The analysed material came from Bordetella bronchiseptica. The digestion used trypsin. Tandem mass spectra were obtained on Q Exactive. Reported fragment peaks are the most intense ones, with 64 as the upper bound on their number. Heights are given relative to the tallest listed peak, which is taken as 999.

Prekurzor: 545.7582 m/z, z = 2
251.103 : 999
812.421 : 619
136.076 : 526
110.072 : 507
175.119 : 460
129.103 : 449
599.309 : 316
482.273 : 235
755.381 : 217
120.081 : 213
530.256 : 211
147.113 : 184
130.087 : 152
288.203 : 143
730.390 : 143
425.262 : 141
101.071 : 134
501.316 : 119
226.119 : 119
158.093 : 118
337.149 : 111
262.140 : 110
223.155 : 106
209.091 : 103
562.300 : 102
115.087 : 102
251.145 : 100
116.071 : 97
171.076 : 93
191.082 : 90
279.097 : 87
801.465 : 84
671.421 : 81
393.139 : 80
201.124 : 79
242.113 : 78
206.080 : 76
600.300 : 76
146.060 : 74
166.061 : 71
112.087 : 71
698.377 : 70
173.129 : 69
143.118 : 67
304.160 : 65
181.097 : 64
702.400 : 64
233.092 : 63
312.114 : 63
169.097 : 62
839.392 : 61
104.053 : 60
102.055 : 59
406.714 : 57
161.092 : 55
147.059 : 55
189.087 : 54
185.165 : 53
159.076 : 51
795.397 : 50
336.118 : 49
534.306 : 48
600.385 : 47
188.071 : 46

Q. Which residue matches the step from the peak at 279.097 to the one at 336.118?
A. Gap of 57.021 observed, consistent with residue mass 57.021 for glycine (G).

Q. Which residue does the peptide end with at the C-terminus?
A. Arginine, R.

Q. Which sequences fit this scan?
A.
* DYGGVC(pam)HLR 0.90

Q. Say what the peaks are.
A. y1 +R at 175.119, y2 +L at 288.203, y3 +H at 425.262, y4 +C(pam) at 599.309, y5 +V at 698.377, y7 +GG at 812.421, y7++ at 406.714, b2 +DY at 279.097, b3 +G at 336.118, b4 +G at 393.139, y1-NH3 at 158.093, y7-NH3 at 795.397, a2 at 251.103, int. C(pam)H at 312.114, imm. H at 110.072, imm. R-NH3 at 112.087, imm. Y at 136.076

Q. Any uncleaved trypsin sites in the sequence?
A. The peptide contains none.

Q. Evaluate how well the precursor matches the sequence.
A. Calc. m/z 545.7586, error -0.7 ppm.

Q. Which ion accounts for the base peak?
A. m/z 251.103: a2, the first 2 residues (DY), charge 1+, minus CO.

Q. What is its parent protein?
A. Glutamine--tRNA ligase (glnS, Q7WGA6), residues 81 to 89.